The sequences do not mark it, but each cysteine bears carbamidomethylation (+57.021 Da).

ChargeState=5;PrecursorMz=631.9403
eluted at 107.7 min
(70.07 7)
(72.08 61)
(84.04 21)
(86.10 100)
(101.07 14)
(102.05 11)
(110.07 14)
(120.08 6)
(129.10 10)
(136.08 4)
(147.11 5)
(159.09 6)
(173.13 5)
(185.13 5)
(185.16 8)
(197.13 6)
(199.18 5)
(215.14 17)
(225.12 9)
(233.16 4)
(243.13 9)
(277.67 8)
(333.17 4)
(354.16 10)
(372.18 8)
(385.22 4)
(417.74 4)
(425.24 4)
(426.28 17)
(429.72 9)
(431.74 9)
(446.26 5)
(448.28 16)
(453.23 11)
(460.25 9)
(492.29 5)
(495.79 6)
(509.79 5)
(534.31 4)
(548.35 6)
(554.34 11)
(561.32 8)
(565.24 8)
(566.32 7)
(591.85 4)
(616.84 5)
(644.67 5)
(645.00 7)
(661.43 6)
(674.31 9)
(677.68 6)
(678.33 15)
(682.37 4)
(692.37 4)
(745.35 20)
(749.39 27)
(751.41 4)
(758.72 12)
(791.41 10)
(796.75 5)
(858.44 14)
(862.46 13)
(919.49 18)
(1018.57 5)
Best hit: RLGVQQSLGWVHYMIHEPEPHILLFR (confidence 0.90)
Modifications: none
Molecular formula: C147H223N41O35S
Monoisotopic mass: 3154.6651 Da
Precursor mass error: +0.0 ppm
Explained intensity: 51%
Bonds covered: 9 of 25
Protein: Cyclin-dependent kinases regulatory subunit 2 (CKS2, P33552)
Protein positions: 45-70
Fragment annotation: y4 (548.35), y5 +I (661.43), y7²⁺ +PH (448.28), y9²⁺ +PE (561.32), y15³⁺ (644.67), y18³⁺ +GWV (758.72), b4 (426.28), b5 +Q (554.34), b5²⁺ (277.67), b7²⁺ +QS (385.22), y10-H2O²⁺ (616.84), b7-H2O (751.41), imm P (70.07), imm V (72.08), imm E-H2O (84.04), imm L/I (86.10), imm Q (101.07), imm E (102.05), imm H (110.07), imm F (120.08), imm Y (136.08), imm W (159.09), y15³⁺ iso1 (645.00)

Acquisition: Species of origin: Homo sapiens. The proteins had been digested by trypsin. The fragments were produced by HCD.